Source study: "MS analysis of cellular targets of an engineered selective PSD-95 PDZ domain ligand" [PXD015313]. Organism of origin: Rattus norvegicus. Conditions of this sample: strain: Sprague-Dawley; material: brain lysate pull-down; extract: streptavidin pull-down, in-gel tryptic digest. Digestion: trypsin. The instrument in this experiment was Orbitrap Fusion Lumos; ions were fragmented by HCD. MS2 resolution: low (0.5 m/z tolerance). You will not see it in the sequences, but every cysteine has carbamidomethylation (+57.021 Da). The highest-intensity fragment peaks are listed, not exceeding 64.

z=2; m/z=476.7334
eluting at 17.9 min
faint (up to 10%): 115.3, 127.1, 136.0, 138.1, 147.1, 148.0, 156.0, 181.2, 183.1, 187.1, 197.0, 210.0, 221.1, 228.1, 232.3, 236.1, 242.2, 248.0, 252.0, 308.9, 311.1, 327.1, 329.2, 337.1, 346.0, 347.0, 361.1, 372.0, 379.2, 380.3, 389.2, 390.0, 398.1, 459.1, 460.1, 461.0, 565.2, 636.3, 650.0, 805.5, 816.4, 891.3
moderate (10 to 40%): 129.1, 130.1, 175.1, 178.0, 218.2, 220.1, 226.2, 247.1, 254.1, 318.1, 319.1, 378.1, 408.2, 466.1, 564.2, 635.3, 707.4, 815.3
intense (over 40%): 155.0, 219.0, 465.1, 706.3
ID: M[Oxidation]VAAVSCAK 99%
Molecular formula: C38H69N11O13S2
Share of listed intensity explained: 52%
Bonds covered: 8 of 8
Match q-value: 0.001
Taxon: Rattus norvegicus
Stretches of unproven order: none
Ion assignments: [(129.1, "y1-18"), (147.1, "y1"), (218.2, "y2"), (219.0, "a2"), (247.1, "b2"), (318.1, "b3"), (378.1, "y3"), (379.2, "y3+i"), (389.2, "b4"), (465.1, "y4"), (466.1, "y4+i"), (564.2, "y5"), (565.2, "y5+i"), (635.3, "y6"), (636.3, "y6+i"), (706.3, "y7"), (707.4, "y7+i"), (805.5, "y8")]